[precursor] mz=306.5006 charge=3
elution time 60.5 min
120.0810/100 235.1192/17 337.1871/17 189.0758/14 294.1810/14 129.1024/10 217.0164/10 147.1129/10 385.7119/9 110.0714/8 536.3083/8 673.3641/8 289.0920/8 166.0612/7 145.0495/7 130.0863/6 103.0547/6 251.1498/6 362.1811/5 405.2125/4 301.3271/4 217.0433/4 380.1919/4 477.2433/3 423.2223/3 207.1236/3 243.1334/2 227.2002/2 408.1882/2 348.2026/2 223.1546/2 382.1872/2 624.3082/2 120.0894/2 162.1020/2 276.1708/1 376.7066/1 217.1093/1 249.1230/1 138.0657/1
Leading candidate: FPHLEFK
Match confidence: confident
Mods: none
Monoisotopic mass: 916.4807 Da
Error: -0.8 ppm
Bond coverage: 6 of 6
Protein: Porphobilinogen deaminase (Hmbs, P22907)
Location: 158-164
Neutral mass: 916.480 Da
Matched peaks:
- Imm-F, 120.08
- int PH, 235.12
- y5(2+), 337.19
- y2, 294.18
- y1-18, 129.10
- y1, 147.11
- y6(2+), 385.71
- Imm-H, 110.07
- y4, 536.31
- y5, 673.36
- y1-17, 130.09
- int HL, 251.15
- int HLE-18, 362.18
- y3-18, 405.21
- int HLE, 380.19
- int PHLE, 477.24
- y3, 423.22
- int PH-28, 207.12
- int LE, 243.13
- int PHL, 348.20
- int HL-28, 223.15
- b3, 382.19
- b5, 624.31
- y2-18, 276.17
- y6-18(2+), 376.71

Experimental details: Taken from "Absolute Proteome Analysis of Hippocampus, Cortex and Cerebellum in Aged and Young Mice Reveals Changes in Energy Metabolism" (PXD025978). Source organism: Mus musculus. Sample details: strain: C57BL/10J; extract: SDS lysate, MED FASP LysC and trypsin digest. Digested with trypsin. Fragmentation was carried out by HCD, with Q Exactive HF as the instrument.